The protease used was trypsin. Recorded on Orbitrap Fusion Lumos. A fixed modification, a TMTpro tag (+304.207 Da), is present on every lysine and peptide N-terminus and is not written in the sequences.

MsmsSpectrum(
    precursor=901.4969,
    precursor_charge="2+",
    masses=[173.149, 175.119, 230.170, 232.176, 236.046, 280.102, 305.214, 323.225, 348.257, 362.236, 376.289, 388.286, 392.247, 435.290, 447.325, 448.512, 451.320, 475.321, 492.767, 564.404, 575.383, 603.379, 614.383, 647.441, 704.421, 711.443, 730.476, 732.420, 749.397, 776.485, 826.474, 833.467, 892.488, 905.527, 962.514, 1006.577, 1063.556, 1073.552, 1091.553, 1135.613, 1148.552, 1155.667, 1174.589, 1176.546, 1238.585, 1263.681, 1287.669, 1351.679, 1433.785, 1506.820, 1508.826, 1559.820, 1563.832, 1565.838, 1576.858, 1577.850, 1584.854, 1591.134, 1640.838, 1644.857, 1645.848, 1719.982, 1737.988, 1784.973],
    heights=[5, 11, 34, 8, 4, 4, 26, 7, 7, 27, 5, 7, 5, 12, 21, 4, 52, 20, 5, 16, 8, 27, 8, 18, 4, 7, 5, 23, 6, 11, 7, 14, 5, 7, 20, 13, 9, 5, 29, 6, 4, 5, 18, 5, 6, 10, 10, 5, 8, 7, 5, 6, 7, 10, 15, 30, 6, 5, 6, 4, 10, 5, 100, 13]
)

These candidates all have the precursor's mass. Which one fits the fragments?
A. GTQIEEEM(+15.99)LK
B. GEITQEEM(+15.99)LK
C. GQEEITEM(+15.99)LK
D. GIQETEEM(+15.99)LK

(D)
Matched ions (b and y): 10 for A, 9 for B, 8 for C and 12 for D.

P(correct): 99%
Fragment ions: y(1) (451.320) | b(7) (1091.553) | b(3) (603.379) | b(1) (362.236) | tag ion (305.214) | b(4) (732.420) | a(2) (447.325) | b(6) (962.514) | b(2) (475.321) | y(3)-CH4SO (647.441) | b(8)-CH4SO (1174.589) | y(2) (564.404) | b(5) (833.467) | y(6)-CH4SO (1006.577) | y(4)-CH4SO (776.485) | b(9)-CH4SO (1287.669) | y(8)-CH4SO (1263.681) | a(7) (1063.556) | a(3) (575.383) | y(3) (711.443) | y(5)-CH4SO (905.527) | b(8) (1238.585) | y(7)-CH4SO (1135.613) | b(7)-H2O (1073.552) | b(9) (1351.679) | p-H2O++ (892.488) | a(4) (704.421)